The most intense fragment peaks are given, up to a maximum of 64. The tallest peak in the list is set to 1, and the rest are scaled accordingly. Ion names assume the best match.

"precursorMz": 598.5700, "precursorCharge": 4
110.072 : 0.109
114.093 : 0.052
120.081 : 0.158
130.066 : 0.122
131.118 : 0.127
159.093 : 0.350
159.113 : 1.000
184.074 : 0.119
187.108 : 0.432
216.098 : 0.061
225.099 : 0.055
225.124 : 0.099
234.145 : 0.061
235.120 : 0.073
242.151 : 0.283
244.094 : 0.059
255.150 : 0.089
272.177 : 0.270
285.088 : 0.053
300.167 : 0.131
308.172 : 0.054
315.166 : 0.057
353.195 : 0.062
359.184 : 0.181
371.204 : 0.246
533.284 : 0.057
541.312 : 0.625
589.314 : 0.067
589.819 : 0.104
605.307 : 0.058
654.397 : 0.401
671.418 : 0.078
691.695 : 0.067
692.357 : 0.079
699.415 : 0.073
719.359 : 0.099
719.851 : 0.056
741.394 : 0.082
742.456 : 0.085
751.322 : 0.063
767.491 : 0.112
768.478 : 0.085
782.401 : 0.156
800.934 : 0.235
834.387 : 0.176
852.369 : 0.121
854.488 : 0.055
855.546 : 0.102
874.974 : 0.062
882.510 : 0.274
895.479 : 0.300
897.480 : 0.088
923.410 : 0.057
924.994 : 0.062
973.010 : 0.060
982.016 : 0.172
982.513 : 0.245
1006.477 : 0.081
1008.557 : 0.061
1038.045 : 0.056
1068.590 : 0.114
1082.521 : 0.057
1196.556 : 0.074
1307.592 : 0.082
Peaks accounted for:
y2 +SK	234.145
y3 +H	371.204
y5 +GI	541.312
y6 +L	654.397
y8 +DI	882.510
y9 +W	1068.590
y14++	800.934
y16++ +TF	924.994
y17++ +N	982.016
b2 +SV	187.108
b11++	605.307
y3-H2O	353.195
y17-H2O++	973.010
a2	159.113
int. NT	216.098
int. HS	225.099
int. PH	235.120
int. LQ	242.151
int. GIH	308.172
int. PHANI	533.284
imm(H)	110.072
imm(F)	120.081
imm(W)	159.093
y17++ iso1	982.513
Top hit: SVLQNTFPHANIWDILGIHSK at M+1
Confidence: 0.75
Alternative assignments: SVLQN[+0.9840]TFPHANIWDILGIHSK [0.10]; SVLQ[+0.9840]NTFPHANIWDILGIHSK [0.05]
Measured neutral mass: 2390.251 Da (M+1 peak)

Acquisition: Source organism: Homo sapiens. The digesting enzyme was trypsin. Ions fragmented via HCD.